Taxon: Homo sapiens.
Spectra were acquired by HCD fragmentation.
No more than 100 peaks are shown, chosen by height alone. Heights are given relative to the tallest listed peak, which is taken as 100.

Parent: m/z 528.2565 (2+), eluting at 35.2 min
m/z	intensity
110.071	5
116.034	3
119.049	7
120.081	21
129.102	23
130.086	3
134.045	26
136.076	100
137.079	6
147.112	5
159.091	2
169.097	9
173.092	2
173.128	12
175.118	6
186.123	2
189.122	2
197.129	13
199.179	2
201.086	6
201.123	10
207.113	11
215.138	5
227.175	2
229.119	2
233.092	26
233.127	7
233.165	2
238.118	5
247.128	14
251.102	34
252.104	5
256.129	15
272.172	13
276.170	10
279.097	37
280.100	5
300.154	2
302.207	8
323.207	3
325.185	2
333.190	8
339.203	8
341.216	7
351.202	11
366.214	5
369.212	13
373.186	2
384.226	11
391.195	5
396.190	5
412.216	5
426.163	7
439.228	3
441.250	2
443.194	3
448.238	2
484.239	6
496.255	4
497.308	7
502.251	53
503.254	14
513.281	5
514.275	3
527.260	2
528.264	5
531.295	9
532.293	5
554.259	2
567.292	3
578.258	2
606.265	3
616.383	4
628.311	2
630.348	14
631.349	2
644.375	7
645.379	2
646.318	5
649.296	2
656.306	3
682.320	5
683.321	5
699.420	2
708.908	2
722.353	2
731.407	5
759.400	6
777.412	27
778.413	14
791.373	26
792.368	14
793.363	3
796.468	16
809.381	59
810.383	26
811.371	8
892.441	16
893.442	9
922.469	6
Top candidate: YDFKPASID, secure, 99%
Mods: none | Elemental formula: C49H70N10O16 | Calculated mass: 1054.4971 Da | Observed mass: 1054.498 Da
Assigned peaks: y1+ 134.045 | y2+ 247.128 | y5+ 502.251 | y6+ 630.348 | y7+ 777.412 | y8+ 892.441 | b2+ 279.097 | b3+ 426.163 | b4+ 554.259 | b6+ 722.353 | b7+ 809.381 | b8+ 922.469 | y1-H2O+ 116.034 | y2-H2O+ 229.119 | y5-H2O+ 484.239 | y7-H2O+ 759.400 | b7-H2O+ 791.373 | b7-H2O++ 396.190 | a2+ 251.102 | internal-PA 169.097 | internal-SI-CO 173.128 | internal-SI 201.123 | internal-PAS-H2O 238.118 | internal-PAS 256.129 | internal-FK 276.170 | internal-PASI 369.212 | internal-KPAS 384.226 | internal-DFK 391.195 | imm(F) 120.081 | imm(Y) 136.076 | imm(Y) 13C 137.079 | a2+ 13C 252.104 | b2+ 13C 280.100 | y5+ 13C 503.254 | y6+ 13C 631.349 | y7+ 13C 778.413 | b7+ 13C 810.383 | y8+ 13C 893.442